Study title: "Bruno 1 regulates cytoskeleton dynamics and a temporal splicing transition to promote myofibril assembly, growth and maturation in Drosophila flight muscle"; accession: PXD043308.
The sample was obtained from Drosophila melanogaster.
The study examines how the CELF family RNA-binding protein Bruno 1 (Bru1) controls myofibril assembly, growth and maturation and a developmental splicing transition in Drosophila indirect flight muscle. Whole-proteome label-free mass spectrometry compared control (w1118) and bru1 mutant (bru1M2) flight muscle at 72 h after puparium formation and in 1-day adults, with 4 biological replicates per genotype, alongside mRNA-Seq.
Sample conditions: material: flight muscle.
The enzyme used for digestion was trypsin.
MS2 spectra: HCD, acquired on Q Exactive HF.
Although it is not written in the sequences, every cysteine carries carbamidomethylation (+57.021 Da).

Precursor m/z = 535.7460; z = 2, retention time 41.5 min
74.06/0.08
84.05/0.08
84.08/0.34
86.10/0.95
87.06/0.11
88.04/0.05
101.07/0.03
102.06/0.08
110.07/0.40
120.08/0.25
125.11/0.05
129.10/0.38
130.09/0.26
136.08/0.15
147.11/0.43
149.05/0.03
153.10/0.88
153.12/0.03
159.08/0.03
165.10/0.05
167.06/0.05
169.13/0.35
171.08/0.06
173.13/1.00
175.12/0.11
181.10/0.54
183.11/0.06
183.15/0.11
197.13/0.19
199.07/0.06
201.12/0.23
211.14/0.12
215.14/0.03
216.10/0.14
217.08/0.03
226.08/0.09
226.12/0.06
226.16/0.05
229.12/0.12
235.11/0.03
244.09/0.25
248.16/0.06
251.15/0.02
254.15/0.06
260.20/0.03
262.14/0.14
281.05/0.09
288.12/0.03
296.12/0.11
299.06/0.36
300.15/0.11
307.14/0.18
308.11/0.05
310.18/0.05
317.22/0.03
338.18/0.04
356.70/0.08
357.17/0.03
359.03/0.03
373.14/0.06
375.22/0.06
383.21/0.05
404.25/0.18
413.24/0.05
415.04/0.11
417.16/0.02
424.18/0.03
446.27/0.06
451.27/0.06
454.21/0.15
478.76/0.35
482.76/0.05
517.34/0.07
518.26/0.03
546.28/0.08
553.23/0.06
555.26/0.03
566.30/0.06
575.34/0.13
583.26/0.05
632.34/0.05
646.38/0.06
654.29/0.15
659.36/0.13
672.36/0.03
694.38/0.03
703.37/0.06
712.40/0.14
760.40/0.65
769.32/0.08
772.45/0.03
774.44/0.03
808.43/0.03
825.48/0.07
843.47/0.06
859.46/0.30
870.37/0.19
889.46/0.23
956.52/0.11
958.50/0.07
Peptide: SLTDAEFCK [firm, 99%]
Chemical formula: C45H71N11O17S | Share of listed intensity explained: 36% | Bonds covered: 7 of 8 | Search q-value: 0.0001 | Protein match: Ankyrin 2, isoform U (Ank2, M9MRX4) | Position in protein: 2307-2315 | Precursor neutral mass: 1069.477 Da | Residues the ladder does not order: S1-L2
Peaks accounted for: {"74.06": "immonium T", "84.05": "immonium E-H2O", "84.08": "immonium K-NH3", "86.10": "immonium L/I", "88.04": "immonium D", "102.06": "immonium E", "120.08": "immonium F", "129.10": "y1-H2O", "130.09": "y1-NH3", "147.11": "y1", "173.13": "a2", "183.11": "b2-H2O", "201.12": "b2", "288.12": "internal-TDA", "307.14": "y2", "417.16": "internal-TDAE", "454.21": "y3", "583.26": "y4", "654.29": "y5", "769.32": "y6", "870.37": "y7"}